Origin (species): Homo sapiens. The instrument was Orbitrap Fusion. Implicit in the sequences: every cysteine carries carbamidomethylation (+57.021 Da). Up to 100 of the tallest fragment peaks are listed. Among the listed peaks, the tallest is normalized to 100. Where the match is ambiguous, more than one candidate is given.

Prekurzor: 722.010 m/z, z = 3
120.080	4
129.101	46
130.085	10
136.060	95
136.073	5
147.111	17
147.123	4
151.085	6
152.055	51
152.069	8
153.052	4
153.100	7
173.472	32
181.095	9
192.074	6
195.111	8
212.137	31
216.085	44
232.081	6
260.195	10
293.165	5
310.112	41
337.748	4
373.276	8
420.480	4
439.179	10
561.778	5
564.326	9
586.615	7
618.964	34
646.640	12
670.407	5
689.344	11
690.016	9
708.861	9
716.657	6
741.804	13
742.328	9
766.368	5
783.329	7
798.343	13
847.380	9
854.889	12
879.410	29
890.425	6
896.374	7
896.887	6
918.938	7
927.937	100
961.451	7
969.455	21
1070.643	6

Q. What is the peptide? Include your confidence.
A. KT[Phospho]PPEDCEGPFRPAEILK
Match confidence: very strong
Other candidates: -

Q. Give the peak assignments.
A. {"927.937": "y16 2+", "129.101": "y1-H2O", "310.112": "b2", "618.964": "y16 3+", "212.137": "b2-H3PO4", "879.410": "y15 2+", "969.455": "y17-H3PO4 2+", "147.111": "y1", "689.344": "precursor-H3PO4 3+", "130.085": "y1-NH3", "260.195": "y2", "439.179": "internal-PPED", "708.861": "y12 2+", "564.326": "y10 2+", "847.380": "b15-H3PO4 2+", "195.111": "internal-PP", "373.276": "y3", "896.374": "b15 2+", "586.615": "y15 3+", "918.938": "y16-H2O 2+", "896.887": "b15 2+ iso1", "670.407": "y6", "766.368": "y13 2+", "120.080": "imm(F)"}